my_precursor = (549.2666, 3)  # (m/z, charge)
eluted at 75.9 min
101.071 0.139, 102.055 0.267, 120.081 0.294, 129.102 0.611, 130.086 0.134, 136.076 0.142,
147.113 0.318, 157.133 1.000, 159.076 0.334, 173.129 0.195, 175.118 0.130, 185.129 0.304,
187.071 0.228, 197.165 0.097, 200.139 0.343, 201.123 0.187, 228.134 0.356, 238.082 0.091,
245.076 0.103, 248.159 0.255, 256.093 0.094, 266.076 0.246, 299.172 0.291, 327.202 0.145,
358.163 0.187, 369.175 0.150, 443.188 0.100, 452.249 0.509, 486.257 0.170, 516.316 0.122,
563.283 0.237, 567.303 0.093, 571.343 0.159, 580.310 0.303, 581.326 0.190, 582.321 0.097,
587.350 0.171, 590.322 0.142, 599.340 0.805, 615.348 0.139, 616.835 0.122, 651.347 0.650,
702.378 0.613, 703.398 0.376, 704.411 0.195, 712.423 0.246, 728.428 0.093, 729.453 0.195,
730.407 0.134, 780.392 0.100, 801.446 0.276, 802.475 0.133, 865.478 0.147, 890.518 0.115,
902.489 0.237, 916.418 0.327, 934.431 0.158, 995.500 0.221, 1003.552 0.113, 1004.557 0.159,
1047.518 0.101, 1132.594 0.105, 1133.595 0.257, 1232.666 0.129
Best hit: DATNDQVTVDAANAIK
Chance of being right: 0.90
Other candidates: none
Modifications: none; Molecular formula: C67H112N20O28; Precursor error: -10.6 ppm; Matched intensity: 21%; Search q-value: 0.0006; Neutral mass: 1644.778 Da; Order not shown by the fragments: D1-A2, T3-V7, A12-I15
Assignments:
101.071 0.139 "imm. Q", 102.055 0.267 "n/a", 120.081 0.294 "n/a", 129.102 0.611 "y1-H2O", 130.086 0.134 "y1-NH3", 136.076 0.142 "n/a",
147.113 0.318 "y1", 157.133 1.000 "n/a", 159.076 0.334 "a2", 173.129 0.195 "n/a", 175.118 0.130 "n/a", 185.129 0.304 "n/a",
187.071 0.228 "b2", 197.165 0.097 "n/a", 200.139 0.343 "n/a", 201.123 0.187 "n/a", 228.134 0.356 "n/a", 238.082 0.091 "n/a",
245.076 0.103 "n/a", 248.159 0.255 "n/a", 256.093 0.094 "n/a", 266.076 0.246 "n/a", 299.172 0.291 "n/a", 327.202 0.145 "n/a",
358.163 0.187 "n/a", 369.175 0.150 "n/a", 443.188 0.100 "n/a", 452.249 0.509 "n/a", 486.257 0.170 "n/a", 516.316 0.122 "y5",
563.283 0.237 "n/a", 567.303 0.093 "n/a", 571.343 0.159 "n/a", 580.310 0.303 "n/a", 581.326 0.190 "n/a", 582.321 0.097 "n/a",
587.350 0.171 "y6", 590.322 0.142 "n/a", 599.340 0.805 "n/a", 615.348 0.139 "n/a", 616.835 0.122 "n/a", 651.347 0.650 "n/a",
702.378 0.613 "y7", 703.398 0.376 "n/a", 704.411 0.195 "n/a", 712.423 0.246 "n/a", 728.428 0.093 "n/a", 729.453 0.195 "n/a",
730.407 0.134 "n/a", 780.392 0.100 "n/a", 801.446 0.276 "y8", 802.475 0.133 "n/a", 865.478 0.147 "n/a", 890.518 0.115 "n/a",
902.489 0.237 "y9", 916.418 0.327 "n/a", 934.431 0.158 "n/a", 995.500 0.221 "n/a", 1003.552 0.113 "n/a", 1004.557 0.159 "n/a",
1047.518 0.101 "n/a", 1132.594 0.105 "n/a", 1133.595 0.257 "n/a", 1232.666 0.129 "n/a"
Looks chimeric with: AINLVENSVLESAKR/3 at m/z 548.31, with 175.118 = y1, 185.129 = b2, 299.172 = b3, 590.322 = y5, 802.475 = y7, 1003.552 = y9, 1132.594 = y10

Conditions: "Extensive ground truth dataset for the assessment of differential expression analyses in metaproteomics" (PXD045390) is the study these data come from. Digestion: trypsin. Run on Orbitrap Exploris 480, fragmented with HCD.